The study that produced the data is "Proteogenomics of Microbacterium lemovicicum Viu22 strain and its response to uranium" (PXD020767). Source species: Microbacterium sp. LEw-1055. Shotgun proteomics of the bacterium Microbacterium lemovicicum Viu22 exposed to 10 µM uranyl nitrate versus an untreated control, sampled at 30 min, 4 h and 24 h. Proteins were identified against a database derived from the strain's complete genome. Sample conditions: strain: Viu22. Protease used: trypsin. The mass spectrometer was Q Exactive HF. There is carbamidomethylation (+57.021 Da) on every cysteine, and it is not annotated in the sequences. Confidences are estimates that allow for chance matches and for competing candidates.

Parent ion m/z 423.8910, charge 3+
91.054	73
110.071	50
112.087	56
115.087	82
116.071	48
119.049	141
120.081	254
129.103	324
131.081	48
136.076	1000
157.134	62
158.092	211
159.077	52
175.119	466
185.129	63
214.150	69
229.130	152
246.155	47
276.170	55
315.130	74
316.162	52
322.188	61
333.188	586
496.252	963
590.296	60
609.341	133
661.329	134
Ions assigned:
imm R-NH3	112.087
imm F	120.081
internal SA-CO	131.081
imm Y	136.076
internal AL-CO	157.134
y1-NH3+	158.092
internal SA	159.077
y1+	175.119
internal AL	185.129
y2-NH3+	229.130
y2+	246.155
b2+	276.170
internal AAGD	315.130
y3-NH3+	316.162
y3+	333.188
y4+	496.252
b6+	590.296
y5+	609.341
b7+	661.329
Proposed sequence: FKAAGDALYSAR
Estimated confidence: near certain
Mods: none | Bonds covered: 7 of 11 | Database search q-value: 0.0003 | Order not fixed by the main ion series: F1-K2, A3-D6